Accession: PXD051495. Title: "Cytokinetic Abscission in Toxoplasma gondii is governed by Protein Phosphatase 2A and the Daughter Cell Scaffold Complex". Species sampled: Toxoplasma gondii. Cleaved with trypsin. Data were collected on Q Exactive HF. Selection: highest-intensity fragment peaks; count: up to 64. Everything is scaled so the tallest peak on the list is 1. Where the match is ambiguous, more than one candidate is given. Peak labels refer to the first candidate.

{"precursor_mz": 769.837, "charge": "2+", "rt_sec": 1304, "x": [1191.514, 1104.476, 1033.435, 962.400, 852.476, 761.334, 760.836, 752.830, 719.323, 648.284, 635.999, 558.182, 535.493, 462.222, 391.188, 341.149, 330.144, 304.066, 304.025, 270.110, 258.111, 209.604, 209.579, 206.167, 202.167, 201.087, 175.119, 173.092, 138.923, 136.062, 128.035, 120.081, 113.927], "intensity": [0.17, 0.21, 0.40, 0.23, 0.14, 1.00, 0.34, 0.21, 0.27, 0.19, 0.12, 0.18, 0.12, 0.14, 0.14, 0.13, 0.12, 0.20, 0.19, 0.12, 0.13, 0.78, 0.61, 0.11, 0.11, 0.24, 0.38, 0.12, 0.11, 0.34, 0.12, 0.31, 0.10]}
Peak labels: y3 +DEK = 391.188, y4 +A = 462.222, y6 +GE = 648.284, y7 +A = 719.323, y9 +NE = 962.400, y10 +A = 1033.435, y11 +A = 1104.476, y12 +S = 1191.514, b2 +EA = 201.087, b3-H2O = 330.144, a2 = 173.092, precursor-H2O++ = 760.836, precursor-NH3++ = 761.334, internal-EAG = 258.111, imm. F = 120.081
Match: EAFSAANEAGEADEK
Confidence: 99%
PTMs: none | Theoretical neutral mass: 1537.6532 Da | Matched intensity: 50% | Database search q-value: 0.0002 | Source protein: Tubulin-specific chaperone A (TGME49_295310, A0A125YJN0) | Location: 105-119 | Observed mass: 1537.659 Da